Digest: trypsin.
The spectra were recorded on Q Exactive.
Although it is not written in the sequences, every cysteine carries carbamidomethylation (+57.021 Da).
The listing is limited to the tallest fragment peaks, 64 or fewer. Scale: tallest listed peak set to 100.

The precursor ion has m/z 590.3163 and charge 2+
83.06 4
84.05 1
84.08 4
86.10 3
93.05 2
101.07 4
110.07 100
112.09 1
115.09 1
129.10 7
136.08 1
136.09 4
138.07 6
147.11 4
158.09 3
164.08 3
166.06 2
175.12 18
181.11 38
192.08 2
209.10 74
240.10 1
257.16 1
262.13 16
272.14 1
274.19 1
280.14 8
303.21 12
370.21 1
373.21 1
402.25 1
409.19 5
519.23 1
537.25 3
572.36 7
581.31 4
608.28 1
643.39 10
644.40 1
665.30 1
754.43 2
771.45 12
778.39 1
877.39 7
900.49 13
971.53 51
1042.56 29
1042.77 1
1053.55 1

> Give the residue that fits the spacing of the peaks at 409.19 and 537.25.
The step is 128.06; glutamine (Q) has residue mass 128.06 and matches it.

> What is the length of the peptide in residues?
Its length is 11 residues.

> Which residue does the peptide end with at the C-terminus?
Residue: arginine (R).

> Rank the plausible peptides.
#1 HAAEQAGLQVR, probability 99%

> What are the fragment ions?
{"110.07": "imm H", "209.10": "b2", "971.53": "y9", "181.11": "a2", "1042.56": "y10", "175.12": "y1", "262.13": "b3-H2O", "900.49": "y8", "771.45": "y7", "643.39": "y6", "280.14": "b3", "572.36": "y5", "409.19": "b4", "101.07": "imm Q", "581.31": "precursor-H2O 2+", "86.10": "imm L/I", "158.09": "y1-NH3", "537.25": "b5", "754.43": "y7-NH3", "608.28": "b6", "274.19": "y2", "665.30": "b7", "257.16": "y2-NH3", "778.39": "b8", "402.25": "y3", "84.05": "imm E-H2O", "112.09": "imm R-NH3", "519.23": "b5-H2O"}

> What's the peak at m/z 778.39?
At m/z 778.39: b8, corresponding to the first 8 residues (HAAEQAGL), charge 1+.